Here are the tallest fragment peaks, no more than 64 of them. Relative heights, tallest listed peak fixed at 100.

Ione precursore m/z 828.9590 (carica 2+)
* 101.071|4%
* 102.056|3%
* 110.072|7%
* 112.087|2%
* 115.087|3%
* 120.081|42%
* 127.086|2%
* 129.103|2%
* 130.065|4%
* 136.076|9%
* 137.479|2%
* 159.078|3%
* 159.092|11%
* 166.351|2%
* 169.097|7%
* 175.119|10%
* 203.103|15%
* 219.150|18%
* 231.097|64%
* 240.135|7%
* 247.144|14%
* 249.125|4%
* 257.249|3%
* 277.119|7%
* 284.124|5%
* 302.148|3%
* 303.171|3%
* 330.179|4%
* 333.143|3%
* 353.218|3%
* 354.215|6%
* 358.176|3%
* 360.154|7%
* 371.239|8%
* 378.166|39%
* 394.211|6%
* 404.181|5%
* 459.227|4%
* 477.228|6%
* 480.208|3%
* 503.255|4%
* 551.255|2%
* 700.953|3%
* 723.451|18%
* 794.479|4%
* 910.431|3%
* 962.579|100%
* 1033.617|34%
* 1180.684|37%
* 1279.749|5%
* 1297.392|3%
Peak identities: y10 (962.579), b2 (231.097), imm F (120.081), b3 (378.166), y12 (1180.684), y11 (1033.617), internal FV-CO (219.150), y7 (723.451), a2 (203.103), internal FV (247.144), y1 (175.119), y3 (371.239), b3-H2O (360.154), internal AP (169.097), internal EF (277.119), internal APA (240.135), y3-NH3 (354.215), internal FVF (394.211), y13 (1279.749), internal EF-CO (249.125), b4-H2O (459.227), internal PVGV (353.218), imm E (102.056), imm R-NH3 (112.087)
Peptide candidates:
1. TEFVFAPAAPVGVPVR	99%
Molecular formula: C79H121N19O20
Mass error: -0.0 ppm
Matched intensity: 81%
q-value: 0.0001
Species: Cupriavidus necator
Neutral mass: 1655.903 Da

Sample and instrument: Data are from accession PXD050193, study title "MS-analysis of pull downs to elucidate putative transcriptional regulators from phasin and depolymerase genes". Derived from Cupriavidus necator H16. Conditions of this sample: strain: Re2058/pCB113 (derived from H16); material: promoter pull-down eluate from crude protein extract; medium: mineral salts medium with canola oil and urea; treatment: promoter DNA pull-down. Protease for the digest: trypsin. The instrument was Q Exactive HF. Note that fragments of known charge are reported as if singly charged.